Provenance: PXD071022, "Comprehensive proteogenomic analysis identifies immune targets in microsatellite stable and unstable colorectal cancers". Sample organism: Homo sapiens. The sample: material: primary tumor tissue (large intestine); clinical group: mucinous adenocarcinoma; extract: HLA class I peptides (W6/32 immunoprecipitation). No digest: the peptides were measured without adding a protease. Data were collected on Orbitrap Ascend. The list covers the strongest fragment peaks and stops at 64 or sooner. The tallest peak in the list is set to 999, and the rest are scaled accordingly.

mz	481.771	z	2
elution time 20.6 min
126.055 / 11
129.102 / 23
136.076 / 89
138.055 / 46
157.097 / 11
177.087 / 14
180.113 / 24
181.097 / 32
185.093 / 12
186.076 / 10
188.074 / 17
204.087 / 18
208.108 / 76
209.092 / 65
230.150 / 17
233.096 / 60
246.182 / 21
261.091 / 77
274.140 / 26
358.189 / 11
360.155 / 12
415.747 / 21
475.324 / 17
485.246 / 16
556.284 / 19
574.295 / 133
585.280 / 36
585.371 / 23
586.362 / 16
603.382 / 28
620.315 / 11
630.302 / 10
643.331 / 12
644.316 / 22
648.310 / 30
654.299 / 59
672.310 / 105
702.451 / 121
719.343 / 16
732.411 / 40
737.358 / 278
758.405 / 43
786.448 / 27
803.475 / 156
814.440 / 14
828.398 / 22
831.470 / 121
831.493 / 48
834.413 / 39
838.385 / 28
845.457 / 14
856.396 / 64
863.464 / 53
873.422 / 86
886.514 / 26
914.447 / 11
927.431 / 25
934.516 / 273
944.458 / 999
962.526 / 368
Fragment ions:
- 246.182: y2
- 475.324: y4
- 603.382: y5
- 702.451: y6
- 831.493: y7
- 261.091: b2
- 360.155: b3
- 845.457: b7
- 585.371: y5-18
- 586.362: y5-17
- 233.096: a2
Proposed sequence: MEVQTKKV
Match confidence: 0.90
Other possibilities: none found
Chemical formula: C41H75N11O13S; Bond coverage: 6 of 7; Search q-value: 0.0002; Species: Homo sapiens; Measured neutral mass: 961.527 Da
Likely also present: QPYGRSPSA, charge 2, m/z 481.74; its peaks: y2 177.087, y3 274.140, y6 574.295, y7 737.358, y8 834.413, b8 873.422